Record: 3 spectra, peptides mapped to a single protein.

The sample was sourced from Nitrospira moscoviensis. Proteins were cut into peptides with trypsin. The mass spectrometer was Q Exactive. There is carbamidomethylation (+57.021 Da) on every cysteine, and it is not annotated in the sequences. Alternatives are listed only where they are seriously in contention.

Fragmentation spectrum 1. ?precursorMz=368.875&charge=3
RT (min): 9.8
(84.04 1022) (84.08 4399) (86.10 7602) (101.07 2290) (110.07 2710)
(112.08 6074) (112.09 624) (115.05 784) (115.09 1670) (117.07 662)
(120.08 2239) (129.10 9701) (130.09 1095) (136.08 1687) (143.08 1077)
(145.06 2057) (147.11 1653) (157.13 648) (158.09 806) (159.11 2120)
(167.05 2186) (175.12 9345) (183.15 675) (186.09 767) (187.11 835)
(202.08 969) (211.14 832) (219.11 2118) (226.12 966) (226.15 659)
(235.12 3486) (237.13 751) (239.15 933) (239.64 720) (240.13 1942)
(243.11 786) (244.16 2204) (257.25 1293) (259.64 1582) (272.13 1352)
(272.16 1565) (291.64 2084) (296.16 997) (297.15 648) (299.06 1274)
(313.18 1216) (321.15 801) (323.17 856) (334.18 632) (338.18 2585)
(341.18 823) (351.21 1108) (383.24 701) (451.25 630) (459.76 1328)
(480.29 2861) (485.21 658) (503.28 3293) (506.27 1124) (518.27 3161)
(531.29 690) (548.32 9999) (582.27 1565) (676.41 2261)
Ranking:
  VSGGQKPLYR (almost certain, 99%)
Marked peaks:
84.04: Imm-Q-NH3
84.08: Imm-K-NH3
86.10: Imm-L/I
101.07: Imm-Q
112.09: Imm-R-NH3
136.08: Imm-Y
158.09: y(1)-NH3
159.11: a(2)
175.12: y(1)
187.11: b(2)
202.08: int. SGG
226.12: b(3)-H2O
243.11: int. GGQ
321.15: y(2)-NH3
338.18: y(2)
459.76: y(8) 2+
503.28: y(9) 2+
531.29: y(4)-NH3
548.32: y(4)
676.41: y(5)

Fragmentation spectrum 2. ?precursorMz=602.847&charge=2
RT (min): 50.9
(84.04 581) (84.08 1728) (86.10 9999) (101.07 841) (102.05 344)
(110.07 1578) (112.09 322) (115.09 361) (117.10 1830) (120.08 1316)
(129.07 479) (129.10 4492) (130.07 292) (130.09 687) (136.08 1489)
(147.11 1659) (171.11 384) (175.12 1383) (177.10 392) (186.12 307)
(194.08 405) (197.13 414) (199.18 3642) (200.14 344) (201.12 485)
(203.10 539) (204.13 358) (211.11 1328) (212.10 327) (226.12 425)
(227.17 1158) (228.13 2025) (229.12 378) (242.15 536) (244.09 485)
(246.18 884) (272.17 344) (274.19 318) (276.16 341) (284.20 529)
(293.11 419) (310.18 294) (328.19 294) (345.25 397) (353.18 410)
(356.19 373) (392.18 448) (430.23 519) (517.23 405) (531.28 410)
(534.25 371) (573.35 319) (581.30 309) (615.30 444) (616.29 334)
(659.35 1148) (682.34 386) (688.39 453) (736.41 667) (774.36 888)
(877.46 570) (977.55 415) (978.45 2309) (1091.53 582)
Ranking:
  VQQLYEVVVK (almost certain, 99%)
Marked peaks:
84.04: Imm-E-H2O
84.08: Imm-K-NH3
86.10: Imm-L/I
101.07: Imm-Q
102.05: Imm-E
129.10: y(1)-H2O
130.09: y(1)-NH3
136.08: Imm-Y
147.11: y(1)
200.14: a(2)
211.11: b(2)-NH3
228.13: b(2)
246.18: y(2)
310.18: int. EVV-H2O
328.19: int. EVV
345.25: y(3)
356.19: b(3)
392.18: int. YEV
534.25: int. QLYE
573.35: y(5)
615.30: b(5)-NH3
736.41: y(6)
977.55: y(8)
Likely interfering peptide: ILGFDQTARPS, charge 2, m/z 602.81; its peaks: y(2) 203.10, b(2) 227.17, b(3) 284.20, y(4) 430.23, y(5) 531.28, y(6) 659.35, y(9) 978.45

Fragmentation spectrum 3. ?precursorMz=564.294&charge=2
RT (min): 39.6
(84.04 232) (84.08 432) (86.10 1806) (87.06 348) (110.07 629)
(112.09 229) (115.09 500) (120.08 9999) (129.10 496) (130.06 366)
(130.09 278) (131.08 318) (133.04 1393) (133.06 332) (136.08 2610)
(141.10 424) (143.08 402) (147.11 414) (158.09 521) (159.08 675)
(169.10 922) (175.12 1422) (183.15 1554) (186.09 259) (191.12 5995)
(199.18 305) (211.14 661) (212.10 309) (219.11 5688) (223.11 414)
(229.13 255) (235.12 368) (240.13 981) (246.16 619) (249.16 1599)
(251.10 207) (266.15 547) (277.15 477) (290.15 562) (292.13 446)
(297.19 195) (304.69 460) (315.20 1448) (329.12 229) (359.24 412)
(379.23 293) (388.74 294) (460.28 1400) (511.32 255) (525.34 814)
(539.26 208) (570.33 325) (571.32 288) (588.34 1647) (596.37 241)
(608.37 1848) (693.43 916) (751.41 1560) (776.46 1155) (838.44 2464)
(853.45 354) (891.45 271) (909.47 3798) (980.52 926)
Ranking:
  FAASYQTIAR (almost certain, 99%)
Marked peaks:
84.04: Imm-Q-NH3
86.10: Imm-L/I
112.09: Imm-R-NH3
115.09: int. AA-CO
120.08: Imm-F
131.08: int. AS-CO
136.08: Imm-Y
143.08: int. AA
158.09: y(1)-NH3
159.08: int. AS
175.12: y(1)
191.12: a(2)
219.11: b(2)
223.11: int. SY-CO
229.13: y(2)-NH3
246.16: y(2)
251.10: int. SY
290.15: b(3)
292.13: int. YQ
359.24: y(3)
460.28: y(4)
570.33: y(5)-H2O
571.32: y(5)-NH3
588.34: y(5)
751.41: y(6)
838.44: y(7)
909.47: y(8)
980.52: y(9)

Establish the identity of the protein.
Csm6 6H domain-containing protein (NITMOv2_4618, A0A0K2GJ71).

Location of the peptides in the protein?
FAASYQTIAR (71-80), VSGGQKPLYR (186-195), VQQLYEVVVK (392-401).

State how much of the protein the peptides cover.
Of the 418 residues in the protein, the peptides cover 30, or 7%.